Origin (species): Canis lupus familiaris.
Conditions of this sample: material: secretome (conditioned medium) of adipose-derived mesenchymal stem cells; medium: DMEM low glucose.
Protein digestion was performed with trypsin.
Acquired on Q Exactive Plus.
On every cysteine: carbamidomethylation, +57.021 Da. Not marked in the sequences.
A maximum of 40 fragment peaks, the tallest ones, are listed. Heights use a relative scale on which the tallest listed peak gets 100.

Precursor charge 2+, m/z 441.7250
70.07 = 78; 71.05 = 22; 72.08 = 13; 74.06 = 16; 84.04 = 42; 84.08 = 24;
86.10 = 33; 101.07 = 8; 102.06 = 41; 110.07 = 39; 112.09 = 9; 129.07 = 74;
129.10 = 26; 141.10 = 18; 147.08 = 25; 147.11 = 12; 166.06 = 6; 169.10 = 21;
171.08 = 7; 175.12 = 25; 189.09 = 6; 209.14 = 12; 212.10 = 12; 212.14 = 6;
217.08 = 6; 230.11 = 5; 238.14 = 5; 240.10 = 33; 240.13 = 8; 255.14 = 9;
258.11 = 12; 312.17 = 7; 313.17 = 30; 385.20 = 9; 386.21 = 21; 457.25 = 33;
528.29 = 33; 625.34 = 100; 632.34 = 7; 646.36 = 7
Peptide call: EQPAAGGPR
Match confidence: high
PTMs: none; Elemental formula: C36H59N13O13; Observed mass: 881.435 Da
Ion assignments:
70.07,imm(P)
84.04,imm(E-H2O)
101.07,imm(Q)
102.06,a1
112.09,imm(R-NH3)
129.07,int. AG
141.10,int. PA-CO
169.10,int. PA
175.12,y1
212.10,int. GGP
230.11,a2
240.10,b2-H2O
240.13,int. PAA
255.14,y2-NH3
258.11,b2
313.17,y7++
386.21,y4
457.25,y5
528.29,y6
625.34,y7